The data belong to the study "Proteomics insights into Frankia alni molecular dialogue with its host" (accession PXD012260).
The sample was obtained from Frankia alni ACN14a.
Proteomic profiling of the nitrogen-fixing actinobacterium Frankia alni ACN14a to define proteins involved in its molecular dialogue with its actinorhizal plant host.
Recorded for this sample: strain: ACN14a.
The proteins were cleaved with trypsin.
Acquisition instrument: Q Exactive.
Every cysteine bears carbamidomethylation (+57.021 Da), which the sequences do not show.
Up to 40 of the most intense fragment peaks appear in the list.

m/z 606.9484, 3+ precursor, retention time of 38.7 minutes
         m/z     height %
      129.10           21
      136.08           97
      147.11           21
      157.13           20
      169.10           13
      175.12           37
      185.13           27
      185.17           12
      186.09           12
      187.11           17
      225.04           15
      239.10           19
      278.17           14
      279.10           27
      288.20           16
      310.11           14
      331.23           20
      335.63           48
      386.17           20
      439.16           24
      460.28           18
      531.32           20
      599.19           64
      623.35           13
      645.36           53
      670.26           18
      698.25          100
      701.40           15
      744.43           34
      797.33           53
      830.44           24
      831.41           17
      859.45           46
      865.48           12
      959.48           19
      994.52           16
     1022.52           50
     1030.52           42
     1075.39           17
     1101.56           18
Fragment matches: y(1) +K (147.11); y(3) +AI (331.23); y(4) +E (460.28); y(5) +A (531.32); y(6) +N (645.36); y(7) +V (744.43); y(8) +D (859.45); y(9) +Y (1022.52); b(3) +DGH (310.11); b(4) +E (439.16); b(5) +C (599.19); b(6) +V (698.25); b(7) +V (797.33); y(1)-H2O (129.10); int. AI-CO (157.13); int. AI (185.13); int. NA (186.09); int. YD (279.10); int. NAEA (386.17); Imm-Y (136.08)
Peptide matches:
1. DGHECVVYDVNAEAIK	confident
Intensity explained: 65%
Protein: 6-phosphogluconate dehydrogenase (gnd, Q0RQF3)
Neutral mass: 1817.823 Da
Residues whose order the peaks leave open: D1-H3, A14-I15